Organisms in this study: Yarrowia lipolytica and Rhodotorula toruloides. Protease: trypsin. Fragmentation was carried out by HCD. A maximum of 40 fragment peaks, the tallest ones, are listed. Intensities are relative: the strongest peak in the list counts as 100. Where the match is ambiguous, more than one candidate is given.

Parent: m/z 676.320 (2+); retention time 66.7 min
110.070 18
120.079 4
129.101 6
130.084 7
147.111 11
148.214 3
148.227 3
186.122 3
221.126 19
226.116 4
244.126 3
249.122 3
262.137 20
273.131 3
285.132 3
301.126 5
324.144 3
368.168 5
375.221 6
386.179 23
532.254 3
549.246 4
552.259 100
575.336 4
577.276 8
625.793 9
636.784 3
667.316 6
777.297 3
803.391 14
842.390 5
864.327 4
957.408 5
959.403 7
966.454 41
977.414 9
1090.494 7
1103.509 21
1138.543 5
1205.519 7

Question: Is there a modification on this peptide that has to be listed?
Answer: The answer is yes: N-ethylmaleimide on C5.

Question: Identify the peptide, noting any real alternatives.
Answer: TFHYC(nem)SLIDK (prob. 99%)

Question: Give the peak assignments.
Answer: 110.070 immonium H, 120.079 immonium F, 129.101 y1-H2O, 130.084 y1-NH3, 147.111 y1, 221.126 a2, 244.126 y2-H2O, 249.122 b2, 262.137 y2, 273.131 internal HY-CO, 285.132 internal FH, 301.126 internal HY, 368.168 b3-H2O, 375.221 y3, 386.179 b3, 549.246 b4, 552.259 y8²⁺, 575.336 y5, 625.793 y9²⁺, 667.316 prec-H2O²⁺, 777.297 b5, 803.391 y6, 864.327 b6, 959.403 b7-H2O, 966.454 y7, 977.414 b7, 1090.494 b8, 1103.509 y8, 1205.519 b9

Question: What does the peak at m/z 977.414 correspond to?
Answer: You are looking at b7 at m/z 977.414, which corresponds to the first 7 residues (TFHYCSL), charge 1+.

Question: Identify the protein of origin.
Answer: DEAD/DEAH box helicase (AAT19DRAFT_8680, A0A2T0AHZ2, Rhodotorula toruloides), residues 938 to 947; it is shared, with other genes numbering 3.

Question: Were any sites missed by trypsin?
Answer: There are none.